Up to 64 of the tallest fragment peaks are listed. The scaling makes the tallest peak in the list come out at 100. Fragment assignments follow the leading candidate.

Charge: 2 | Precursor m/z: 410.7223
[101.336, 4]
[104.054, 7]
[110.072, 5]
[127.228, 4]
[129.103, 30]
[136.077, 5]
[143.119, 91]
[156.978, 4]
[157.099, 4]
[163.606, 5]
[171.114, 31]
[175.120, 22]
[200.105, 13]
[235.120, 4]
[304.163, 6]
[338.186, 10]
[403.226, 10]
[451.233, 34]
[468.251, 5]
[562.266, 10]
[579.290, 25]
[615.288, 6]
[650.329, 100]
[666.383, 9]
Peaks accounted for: y1+ = 175.120 | y2+ = 304.163 | y3+ = 451.233 | y4+ = 579.290 | y5+ = 650.329 | b2+ = 171.114 | y4-NH3+ = 562.266 | a2+ = 143.119 | internal-AQ = 200.105
Match: GLAQFER, 0.99
Modifications: none | Molecular formula: C36H57N11O11 | Calculated monoisotopic mass: 819.4239 Da | Error: +7.5 ppm | Explained intensity: 75% | Bonds covered: 5 of 6 | From protein: Chromosome segregation protein SMC (C3Y92_13550, A0A4V0YR12)

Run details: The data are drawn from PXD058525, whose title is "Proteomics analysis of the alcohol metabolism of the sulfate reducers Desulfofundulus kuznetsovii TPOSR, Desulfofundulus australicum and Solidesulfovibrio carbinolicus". enzyme=trypsin. Fragmentation: HCD; instrument: Orbitrap Exploris 480.